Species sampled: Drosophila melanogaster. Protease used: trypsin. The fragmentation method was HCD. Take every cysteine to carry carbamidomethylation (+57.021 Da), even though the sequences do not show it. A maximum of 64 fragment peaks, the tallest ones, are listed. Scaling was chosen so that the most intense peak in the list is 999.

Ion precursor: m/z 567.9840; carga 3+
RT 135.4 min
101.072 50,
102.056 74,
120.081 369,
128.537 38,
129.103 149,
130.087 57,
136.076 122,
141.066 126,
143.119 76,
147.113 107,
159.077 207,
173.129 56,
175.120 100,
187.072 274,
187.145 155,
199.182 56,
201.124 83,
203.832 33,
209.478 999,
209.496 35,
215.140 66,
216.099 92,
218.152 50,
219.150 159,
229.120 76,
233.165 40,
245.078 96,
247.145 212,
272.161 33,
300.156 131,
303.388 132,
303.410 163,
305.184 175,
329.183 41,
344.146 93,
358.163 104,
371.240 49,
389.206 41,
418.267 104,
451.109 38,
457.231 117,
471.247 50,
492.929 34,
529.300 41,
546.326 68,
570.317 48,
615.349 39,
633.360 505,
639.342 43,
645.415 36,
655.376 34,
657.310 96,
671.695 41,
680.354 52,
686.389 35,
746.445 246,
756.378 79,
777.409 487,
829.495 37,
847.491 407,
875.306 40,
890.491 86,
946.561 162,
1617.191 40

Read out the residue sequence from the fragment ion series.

For the precursor at m/z 567.9840 in charge state 3+, the neutral mass is 1700.930 Da.

y ions read from the C-terminal end; the starting point is water plus a proton (19.018):
y1 147.113: +128.095 = K
y2 218.152: +71.039 = A
y3 305.184: +87.032 = S
y4 418.267: +113.083 = L/I
y5 546.326: +128.059 = Q
y6 633.360: +87.034 = S
y7 746.445: +113.085 = L/I
y8 847.491: +101.046 = T
y9 946.561: +99.070 = V
The last y ion falls 755.38 short of MH+, which corresponds to a gap that this step does not resolve

Beginning at a proton (1.007), read the b ions from the N-terminus:
b? 187.072: +186.065 = a gap, perhaps W, or A + D, or E + G
b? 300.156: +113.084 = L/I
b? 657.310: +357.154 = a gap that this step does not resolve
b? 756.378: +99.068 = V

The steps fix (186.065 Da)L(357.154 Da)VVTLSQLSAK, where a mass stands for residues that they leave open. I and L are not distinguished.

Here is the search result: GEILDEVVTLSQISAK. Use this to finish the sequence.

- GE: calculated 186.064, observed 186.065
- LDE: calculated 357.154, observed 357.154
Whole peptide: calculated 1700.920 Da, measured 1700.930.

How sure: very strong
Peak identities:
633.360 → y(6)
847.491 → y(8)
187.072 → b(2)
746.445 → y(7)
159.077 → a(2)
305.184 → y(3)
946.561 → y(9)
129.103 → y(1)-18
300.156 → b(3)
457.231 → internal LDEV
147.113 → y(1)
358.163 → internal LDE
418.267 → y(4)
657.310 → b(6)
344.146 → internal DEV
201.124 → y(2)-17
756.378 → b(7)
102.056 → E immonium
546.326 → y(5)
130.087 → y(1)-17
471.247 → internal EILD
101.072 → Q immonium
218.152 → y(2)
329.183 → internal LSQ
529.300 → y(5)-17
615.349 → y(6)-18
272.161 → a(3)